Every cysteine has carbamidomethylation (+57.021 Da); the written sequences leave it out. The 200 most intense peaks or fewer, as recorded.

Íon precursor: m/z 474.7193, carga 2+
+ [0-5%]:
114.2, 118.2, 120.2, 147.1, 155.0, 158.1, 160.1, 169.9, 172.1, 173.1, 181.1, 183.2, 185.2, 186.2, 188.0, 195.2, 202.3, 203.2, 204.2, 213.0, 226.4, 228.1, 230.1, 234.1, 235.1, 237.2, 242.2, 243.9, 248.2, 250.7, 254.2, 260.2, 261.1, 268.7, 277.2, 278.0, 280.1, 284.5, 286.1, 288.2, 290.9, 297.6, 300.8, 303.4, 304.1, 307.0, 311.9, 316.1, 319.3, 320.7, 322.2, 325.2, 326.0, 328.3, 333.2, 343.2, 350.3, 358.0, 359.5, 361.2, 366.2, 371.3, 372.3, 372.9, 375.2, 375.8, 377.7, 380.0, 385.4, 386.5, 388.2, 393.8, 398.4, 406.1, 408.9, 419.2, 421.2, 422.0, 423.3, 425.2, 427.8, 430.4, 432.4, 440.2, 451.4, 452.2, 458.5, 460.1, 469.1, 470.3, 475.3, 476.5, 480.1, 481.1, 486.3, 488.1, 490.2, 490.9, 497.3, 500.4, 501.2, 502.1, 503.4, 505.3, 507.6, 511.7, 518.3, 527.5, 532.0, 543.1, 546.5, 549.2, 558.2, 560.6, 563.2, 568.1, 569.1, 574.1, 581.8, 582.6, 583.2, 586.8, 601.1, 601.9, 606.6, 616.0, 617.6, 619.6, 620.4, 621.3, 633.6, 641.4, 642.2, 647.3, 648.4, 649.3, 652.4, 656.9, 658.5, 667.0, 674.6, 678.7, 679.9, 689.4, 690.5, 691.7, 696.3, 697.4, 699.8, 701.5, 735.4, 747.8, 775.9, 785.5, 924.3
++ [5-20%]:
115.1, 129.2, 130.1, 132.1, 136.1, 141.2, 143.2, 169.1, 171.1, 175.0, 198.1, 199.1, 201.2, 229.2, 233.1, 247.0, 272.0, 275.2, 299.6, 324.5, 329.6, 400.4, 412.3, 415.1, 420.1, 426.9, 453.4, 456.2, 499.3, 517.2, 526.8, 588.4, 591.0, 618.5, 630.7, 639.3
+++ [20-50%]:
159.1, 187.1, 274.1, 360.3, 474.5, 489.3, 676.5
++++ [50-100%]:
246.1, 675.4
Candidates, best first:
  SWWENAR | high, 95%
PTMs: none; Elemental formula: C43H57N13O12; Theoretical neutral mass: 947.4250 Da; Error: -1.0 ppm; Cleavages seen: 4 of 6; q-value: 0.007; Order taken from the database: S1-W2, N5-A6
Fragment assignments: y1+ = 175.0; y3+ = 360.3; y4+ = 489.3; y5+ = 675.4; b2+ = 274.1; y2-NH3+ = 229.2; y2+ or a2+ = 246.1; Imm-W = 159.1; y3+ M+1 = 361.2; y4+ M+1 = 490.2; y5+ M+1 = 676.5

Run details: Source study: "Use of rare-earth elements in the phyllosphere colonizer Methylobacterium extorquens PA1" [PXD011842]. organism=Methylorubrum extorquens PA1. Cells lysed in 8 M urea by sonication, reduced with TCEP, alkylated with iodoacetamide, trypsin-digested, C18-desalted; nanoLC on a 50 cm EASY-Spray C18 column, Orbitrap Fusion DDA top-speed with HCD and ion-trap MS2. Sample conditions: strain: PA1; material: bacterial cells. Proteolysis was carried out with trypsin. Instrument: Orbitrap Fusion; fragmentation: HCD. Fragment m/z values are accurate only to about 0.5.